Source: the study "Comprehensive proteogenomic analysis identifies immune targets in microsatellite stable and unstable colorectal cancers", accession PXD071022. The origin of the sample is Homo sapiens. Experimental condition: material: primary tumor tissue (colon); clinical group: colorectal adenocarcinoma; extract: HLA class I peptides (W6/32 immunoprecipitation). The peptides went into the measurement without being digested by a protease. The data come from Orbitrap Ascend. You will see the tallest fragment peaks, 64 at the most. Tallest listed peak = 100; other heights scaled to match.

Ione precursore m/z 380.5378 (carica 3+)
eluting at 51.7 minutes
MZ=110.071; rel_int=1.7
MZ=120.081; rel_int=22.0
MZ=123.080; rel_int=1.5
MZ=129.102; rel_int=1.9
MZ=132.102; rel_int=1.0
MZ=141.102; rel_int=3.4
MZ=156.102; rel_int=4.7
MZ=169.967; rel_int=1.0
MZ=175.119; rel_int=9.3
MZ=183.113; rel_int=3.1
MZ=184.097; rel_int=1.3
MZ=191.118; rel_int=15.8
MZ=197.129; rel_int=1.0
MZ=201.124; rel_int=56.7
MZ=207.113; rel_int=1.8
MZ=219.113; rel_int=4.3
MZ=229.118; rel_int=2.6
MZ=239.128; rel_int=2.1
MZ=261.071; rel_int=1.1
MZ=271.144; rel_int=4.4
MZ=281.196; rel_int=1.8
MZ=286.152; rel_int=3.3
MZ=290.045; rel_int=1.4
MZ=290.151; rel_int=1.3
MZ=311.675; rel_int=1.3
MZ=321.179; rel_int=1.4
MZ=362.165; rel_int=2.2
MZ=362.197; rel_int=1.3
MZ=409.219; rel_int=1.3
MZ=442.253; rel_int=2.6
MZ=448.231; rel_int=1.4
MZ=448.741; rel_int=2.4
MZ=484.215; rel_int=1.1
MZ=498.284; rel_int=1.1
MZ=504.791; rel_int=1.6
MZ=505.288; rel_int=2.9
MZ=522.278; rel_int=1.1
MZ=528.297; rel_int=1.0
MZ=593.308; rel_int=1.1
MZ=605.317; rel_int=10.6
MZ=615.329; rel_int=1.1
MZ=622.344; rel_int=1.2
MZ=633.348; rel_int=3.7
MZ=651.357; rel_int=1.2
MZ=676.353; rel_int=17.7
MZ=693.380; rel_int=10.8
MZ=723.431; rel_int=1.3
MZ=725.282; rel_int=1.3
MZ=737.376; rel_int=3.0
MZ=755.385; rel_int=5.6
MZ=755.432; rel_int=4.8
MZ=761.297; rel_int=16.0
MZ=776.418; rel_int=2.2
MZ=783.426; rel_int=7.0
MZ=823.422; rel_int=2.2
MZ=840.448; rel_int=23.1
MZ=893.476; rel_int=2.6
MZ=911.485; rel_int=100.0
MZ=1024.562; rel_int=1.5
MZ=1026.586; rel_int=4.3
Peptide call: DIAFAYQRR
Probability: 99%
PTMs: none
Chemical formula: C51H78N16O14
Monoisotopic mass: 1138.5883 Da
Precursor error: +2.8 ppm
Share of listed intensity explained: 72%
Bond coverage: 6 of 8
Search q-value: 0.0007
Protein: Annexin A2 (ANXA2, P07355)
Position in protein: 70-78
Organism: Homo sapiens
Neutral mass: 1138.592 Da
Order taken from the database: Y6-R8
Fragment matches:
120.081	immonium F
175.119	y1
191.118	AF-CO internal
201.124	a2
219.113	AF internal
229.118	b2
290.151	AFA internal
311.675	y4 2+
442.253	y3-NH3
448.231	YQR internal
605.317	y4-NH3
622.344	y4
676.353	y5-NH3
693.380	y5
823.422	y6-NH3
840.448	y6
911.485	y7
1024.562	y8